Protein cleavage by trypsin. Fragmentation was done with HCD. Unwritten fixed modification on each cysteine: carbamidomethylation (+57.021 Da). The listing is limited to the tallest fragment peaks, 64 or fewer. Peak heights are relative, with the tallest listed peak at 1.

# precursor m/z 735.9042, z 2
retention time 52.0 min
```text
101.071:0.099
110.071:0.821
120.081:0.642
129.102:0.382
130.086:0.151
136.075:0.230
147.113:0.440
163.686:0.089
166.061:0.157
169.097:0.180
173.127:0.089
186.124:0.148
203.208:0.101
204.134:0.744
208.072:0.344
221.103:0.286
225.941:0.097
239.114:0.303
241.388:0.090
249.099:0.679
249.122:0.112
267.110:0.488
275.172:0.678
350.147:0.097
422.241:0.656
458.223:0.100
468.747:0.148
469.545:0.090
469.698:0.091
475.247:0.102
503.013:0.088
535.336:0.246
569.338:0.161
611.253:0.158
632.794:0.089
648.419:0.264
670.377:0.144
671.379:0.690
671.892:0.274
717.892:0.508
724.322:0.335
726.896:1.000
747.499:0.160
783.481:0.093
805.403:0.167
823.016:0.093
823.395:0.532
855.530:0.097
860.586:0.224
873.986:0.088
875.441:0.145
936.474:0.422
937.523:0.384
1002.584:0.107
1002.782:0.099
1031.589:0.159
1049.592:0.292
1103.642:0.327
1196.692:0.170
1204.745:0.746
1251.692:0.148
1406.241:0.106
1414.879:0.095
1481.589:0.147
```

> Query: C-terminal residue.
It is lysine (K).

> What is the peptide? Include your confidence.
[Acetyl]-SHTDQLVLIFAGK
How sure: 99%

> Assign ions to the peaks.
726.896 (parent-H2O^2) | 110.071 (imm H) | 204.134 (y2) | 671.379 (y12^2) | 249.099 (b2-H2O) | 275.172 (y3) | 422.241 (y4) | 120.081 (imm F) | 823.395 (b7) | 267.110 (b2) | 147.113 (y1) | 936.474 (b8) | 129.102 (y1-H2O) | 724.322 (b6) | 1103.642 (y10) | 239.114 (a2) | 648.419 (y6) | 611.253 (b5) | 130.086 (y1-NH3) | 468.747 (b8^2) | 186.124 (y2-H2O) | 458.223 (int TDQL) | 101.071 (imm Q) | 350.147 (b3-H2O)

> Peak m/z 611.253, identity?
The m/z 611.253 peak is b5, meaning the first 5 residues (SHTDQ), charge 1+.